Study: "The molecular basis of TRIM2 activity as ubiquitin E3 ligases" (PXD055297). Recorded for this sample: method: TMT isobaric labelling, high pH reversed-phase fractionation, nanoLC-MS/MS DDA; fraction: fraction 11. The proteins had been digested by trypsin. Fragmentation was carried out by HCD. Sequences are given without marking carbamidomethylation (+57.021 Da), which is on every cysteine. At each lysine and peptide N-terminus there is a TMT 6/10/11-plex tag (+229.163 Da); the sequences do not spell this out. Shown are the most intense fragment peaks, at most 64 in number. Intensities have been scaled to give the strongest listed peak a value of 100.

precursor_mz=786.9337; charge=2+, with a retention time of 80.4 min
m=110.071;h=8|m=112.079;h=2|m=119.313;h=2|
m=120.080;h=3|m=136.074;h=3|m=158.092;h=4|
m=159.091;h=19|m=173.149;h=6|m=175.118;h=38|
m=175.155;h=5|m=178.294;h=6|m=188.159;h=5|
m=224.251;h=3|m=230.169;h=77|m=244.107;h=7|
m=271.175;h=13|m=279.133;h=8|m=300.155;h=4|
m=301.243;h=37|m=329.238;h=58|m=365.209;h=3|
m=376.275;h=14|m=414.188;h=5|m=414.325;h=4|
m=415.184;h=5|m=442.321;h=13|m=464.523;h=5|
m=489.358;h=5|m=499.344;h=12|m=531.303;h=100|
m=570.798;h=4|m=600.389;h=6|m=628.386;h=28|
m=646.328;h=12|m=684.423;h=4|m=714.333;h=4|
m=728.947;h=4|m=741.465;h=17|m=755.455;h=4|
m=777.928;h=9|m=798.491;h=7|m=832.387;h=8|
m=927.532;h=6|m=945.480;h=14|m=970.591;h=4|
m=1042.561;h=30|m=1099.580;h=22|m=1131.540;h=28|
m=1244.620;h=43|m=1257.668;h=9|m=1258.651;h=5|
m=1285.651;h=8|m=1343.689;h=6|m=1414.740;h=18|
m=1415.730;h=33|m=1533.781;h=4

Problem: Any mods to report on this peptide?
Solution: No modification to report.

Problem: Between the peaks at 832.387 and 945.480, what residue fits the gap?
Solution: Subtraction gives 113.093, which matches the residue mass of leucine or isoleucine (L/I) (113.084).

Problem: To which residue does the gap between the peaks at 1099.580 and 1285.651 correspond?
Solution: A residue mass of 186.079, that of tryptophan (W), matches the observed gap of 186.071.

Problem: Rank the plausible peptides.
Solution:
#1 VIGELGEDGWIR, 99%

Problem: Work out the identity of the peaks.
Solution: 158.092: y1-17; 159.091: imm. W; 175.118: y1; 230.169: tag ion; 244.107: int. GW; 271.175: y2-17; 300.155: int. IGE; 301.243: a1; 329.238: b1; 414.325: a2; 415.184: int. LGED; 442.321: b2; 499.344: b3; 531.303: y4; 600.389: a4; 628.386: b4; 646.328: y5; 741.465: b5; 777.928: precursor-18^2; 798.491: b6; 832.387: y7; 927.532: b7; 945.480: y8; 1042.561: b8; 1099.580: b9; 1131.540: y10; 1244.620: y11; 1257.668: a10; 1285.651: b10

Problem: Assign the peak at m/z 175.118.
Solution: It is y1 at m/z 175.118: the last residue (R), charge 1+.

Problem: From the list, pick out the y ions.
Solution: y1, y4, y5, y7, y8, y10 and y11.

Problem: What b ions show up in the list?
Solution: b1, b2, b3, b4, b5, b6, b7, b8, b9 and b10.